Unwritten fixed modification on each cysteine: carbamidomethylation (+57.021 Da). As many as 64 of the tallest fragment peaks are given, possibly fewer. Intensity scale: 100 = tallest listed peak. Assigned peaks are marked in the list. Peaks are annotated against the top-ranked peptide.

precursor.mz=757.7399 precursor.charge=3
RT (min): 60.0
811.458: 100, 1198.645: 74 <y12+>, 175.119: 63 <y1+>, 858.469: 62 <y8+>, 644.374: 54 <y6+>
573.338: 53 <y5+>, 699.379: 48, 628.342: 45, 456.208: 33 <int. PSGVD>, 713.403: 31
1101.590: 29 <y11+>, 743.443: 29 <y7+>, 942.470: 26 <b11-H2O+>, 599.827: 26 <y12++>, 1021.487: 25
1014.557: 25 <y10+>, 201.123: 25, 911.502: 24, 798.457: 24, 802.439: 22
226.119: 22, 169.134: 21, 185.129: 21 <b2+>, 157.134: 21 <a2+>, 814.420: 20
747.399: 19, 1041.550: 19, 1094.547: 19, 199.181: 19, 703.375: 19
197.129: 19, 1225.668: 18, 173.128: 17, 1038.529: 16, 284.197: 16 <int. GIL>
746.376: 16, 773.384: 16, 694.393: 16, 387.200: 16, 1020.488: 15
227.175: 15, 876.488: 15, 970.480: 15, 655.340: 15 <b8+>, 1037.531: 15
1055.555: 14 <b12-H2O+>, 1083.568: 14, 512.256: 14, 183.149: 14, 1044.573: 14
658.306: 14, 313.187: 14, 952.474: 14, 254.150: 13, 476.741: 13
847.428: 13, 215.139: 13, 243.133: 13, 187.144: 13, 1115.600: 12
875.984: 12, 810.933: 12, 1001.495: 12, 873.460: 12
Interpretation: LAGDGGLAFGTLPSGVDVAGILDR
Confidence: 0.90
Theoretical neutral mass: 2270.1907 Da | Share of listed intensity explained: 37% | Neutral mass: 2270.198 Da
Likely co-fragmented peptide: SLSLAELVAELNTR [z=2] - 201.123 b2+; 703.375 y6+; 802.439 y7+; 1044.573 y9+; 1115.600 y10+

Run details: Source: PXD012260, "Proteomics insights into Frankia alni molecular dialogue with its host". The biological source of the sample is Frankia alni ACN14a. The protease used was trypsin. The measurements were made on Q Exactive.